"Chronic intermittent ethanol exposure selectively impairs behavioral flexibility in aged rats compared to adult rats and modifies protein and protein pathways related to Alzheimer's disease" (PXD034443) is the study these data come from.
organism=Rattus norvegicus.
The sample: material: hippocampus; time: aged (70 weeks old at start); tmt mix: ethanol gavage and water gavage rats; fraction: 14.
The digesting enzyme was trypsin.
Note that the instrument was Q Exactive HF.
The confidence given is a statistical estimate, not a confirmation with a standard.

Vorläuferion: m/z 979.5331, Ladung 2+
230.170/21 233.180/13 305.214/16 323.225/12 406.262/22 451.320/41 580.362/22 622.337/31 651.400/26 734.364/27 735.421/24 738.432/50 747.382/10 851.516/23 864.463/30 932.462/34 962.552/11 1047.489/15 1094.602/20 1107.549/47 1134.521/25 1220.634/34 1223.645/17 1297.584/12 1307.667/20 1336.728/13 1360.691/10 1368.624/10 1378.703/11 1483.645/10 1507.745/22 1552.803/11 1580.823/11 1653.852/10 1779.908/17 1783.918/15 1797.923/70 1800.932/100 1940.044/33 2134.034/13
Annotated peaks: 451.320 y1 +K(tmtpro) | 580.362 y2 +E | 651.400 y3 +A | 738.432 y4 +S | 851.516 y5 +L | 1094.602 y7 +DQ | 1223.645 y8 +E | 1336.728 y9 +L | 1552.803 y11 +SE | 406.262 b1 +(tmtpro)-T | 622.337 b3 +SE | 735.421 b4 +L | 864.463 b5 +E | 1107.549 b7 +DQ | 1220.634 b8 +L | 1307.667 b9 +S | 1378.703 b10 +A | 1507.745 b11 +E | 962.552 y6-NH3 | 1360.691 b10-H2O | 305.214 intact tag
Proposed peptide: (tmtpro)-TSELEDQLSAEK(tmtpro) [99%]
PTMs: a TMTpro tag on the N-terminus and a TMTpro tag on K12; Theoretical neutral mass: 1957.0501 Da; Backbone bonds with an ion: 9 of 11; Taxon: Rattus norvegicus; Neutral mass: 1957.052 Da; Order not fixed by the main ion series: S2-E3, D6-Q7